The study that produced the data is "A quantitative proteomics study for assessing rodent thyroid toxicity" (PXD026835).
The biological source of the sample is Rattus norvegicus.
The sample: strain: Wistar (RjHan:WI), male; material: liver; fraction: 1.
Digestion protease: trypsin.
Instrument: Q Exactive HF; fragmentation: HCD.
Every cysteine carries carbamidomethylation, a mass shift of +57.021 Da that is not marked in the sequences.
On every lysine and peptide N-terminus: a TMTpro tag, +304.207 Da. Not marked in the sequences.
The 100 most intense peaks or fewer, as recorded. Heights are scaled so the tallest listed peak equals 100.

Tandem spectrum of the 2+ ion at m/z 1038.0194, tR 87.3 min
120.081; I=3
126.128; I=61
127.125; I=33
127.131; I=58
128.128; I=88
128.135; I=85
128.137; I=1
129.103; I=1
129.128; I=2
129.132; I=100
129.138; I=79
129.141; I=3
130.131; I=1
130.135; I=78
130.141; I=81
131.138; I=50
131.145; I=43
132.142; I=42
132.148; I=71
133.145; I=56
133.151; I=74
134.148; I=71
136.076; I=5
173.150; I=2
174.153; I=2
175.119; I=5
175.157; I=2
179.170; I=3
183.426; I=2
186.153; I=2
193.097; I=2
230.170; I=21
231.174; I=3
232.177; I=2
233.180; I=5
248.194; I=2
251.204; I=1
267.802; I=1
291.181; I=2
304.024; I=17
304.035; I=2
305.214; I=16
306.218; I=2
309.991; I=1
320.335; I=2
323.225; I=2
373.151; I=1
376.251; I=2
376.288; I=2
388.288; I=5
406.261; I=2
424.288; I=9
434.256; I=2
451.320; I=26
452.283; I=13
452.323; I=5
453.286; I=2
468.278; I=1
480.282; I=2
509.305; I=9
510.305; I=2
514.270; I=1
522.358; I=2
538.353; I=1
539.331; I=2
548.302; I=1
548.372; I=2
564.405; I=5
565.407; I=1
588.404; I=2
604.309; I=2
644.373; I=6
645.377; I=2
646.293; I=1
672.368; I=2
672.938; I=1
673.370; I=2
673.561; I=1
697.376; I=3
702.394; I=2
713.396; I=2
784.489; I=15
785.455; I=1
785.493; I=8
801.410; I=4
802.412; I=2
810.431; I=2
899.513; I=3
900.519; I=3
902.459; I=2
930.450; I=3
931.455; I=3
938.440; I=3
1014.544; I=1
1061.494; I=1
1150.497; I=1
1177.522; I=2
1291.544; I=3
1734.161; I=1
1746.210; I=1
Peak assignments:
451.320: y_1 +K
564.405: y_2 +L
784.489: y_4 +GY
899.513: y_5 +N(deam)
1014.544: y_6 +D
452.283: b_1 +F
509.305: b_2 +G
672.368: b_3 +Y
801.410: b_4 +E
930.450: b_5 +E
1061.494: b_6 +M
1291.544: b_8 +DN(deam)
424.288: a_1
644.373: a_3
902.459: a_5
120.081: immonium F
136.076: immonium Y
305.214: whole tag
126.128: tag reporter
127.125: tag reporter
127.131: tag reporter
128.128: tag reporter
128.135: tag reporter
128.137: tag reporter
129.128: tag reporter
129.132: tag reporter
129.138: tag reporter
129.141: tag reporter
130.131: tag reporter
130.135: tag reporter
130.141: tag reporter
131.138: tag reporter
131.145: tag reporter
132.142: tag reporter
132.148: tag reporter
133.145: tag reporter
133.151: tag reporter
134.148: tag reporter
306.218: whole tag M+1
452.323: y_1 M+1
453.286: b_1 M+1
510.305: b_2 M+1
565.407: y_2 M+1
645.377: a_3 M+1
785.493: y_4 M+1
802.412: b_4 M+1
900.519: y_5 M+1
931.455: b_5 M+1
Proposed peptide: FGYEEMDN(deam)GYLK (prob. 99%)
Calculated mass: 2074.0214 Da
Explained intensity: 90%
Bonds covered: 10 of 11
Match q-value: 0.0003
Source protein: Peroxisomal acyl-coenzyme A oxidase 1 (Acox1, P07872)
Position in protein: 230-241
Organism: Rattus norvegicus
Precursor neutral mass: 2074.024 Da
Residues whose order the peaks leave open: G9-Y10